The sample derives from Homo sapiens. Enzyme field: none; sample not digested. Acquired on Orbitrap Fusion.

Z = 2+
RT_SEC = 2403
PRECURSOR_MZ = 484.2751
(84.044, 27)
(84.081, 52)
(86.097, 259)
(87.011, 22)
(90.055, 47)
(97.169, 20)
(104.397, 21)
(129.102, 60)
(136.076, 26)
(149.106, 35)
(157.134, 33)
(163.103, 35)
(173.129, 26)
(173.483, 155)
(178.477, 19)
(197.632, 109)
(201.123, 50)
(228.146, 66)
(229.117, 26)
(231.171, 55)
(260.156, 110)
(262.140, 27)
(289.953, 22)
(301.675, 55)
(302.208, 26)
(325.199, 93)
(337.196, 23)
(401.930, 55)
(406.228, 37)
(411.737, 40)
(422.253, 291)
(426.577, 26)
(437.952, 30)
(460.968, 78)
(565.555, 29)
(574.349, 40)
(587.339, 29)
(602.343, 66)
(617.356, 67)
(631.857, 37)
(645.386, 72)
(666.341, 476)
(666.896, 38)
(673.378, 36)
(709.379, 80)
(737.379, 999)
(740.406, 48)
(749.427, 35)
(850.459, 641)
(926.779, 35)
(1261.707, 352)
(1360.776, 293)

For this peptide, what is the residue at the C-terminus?
Valine (V).

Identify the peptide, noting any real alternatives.
RAPPPM[Oxidation]ALV (high, 99%)

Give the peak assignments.
86.097 [imm L/I]; 228.146 [b2]; 231.171 [y2]; 260.156 [b5^2]; 302.208 [y3]; 325.199 [b3]; 422.253 [b4]; 602.343 [b6-64]; 666.341 [b6]; 673.378 [b7-64]; 709.379 [a7]; 737.379 [b7]; 740.406 [y7]; 850.459 [b8]

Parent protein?
Nanos homolog 1 (NANOS1, Q8WY41), residues 15 to 23.

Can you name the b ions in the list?
b2, b3, b4, b5, b6, b7 and b8.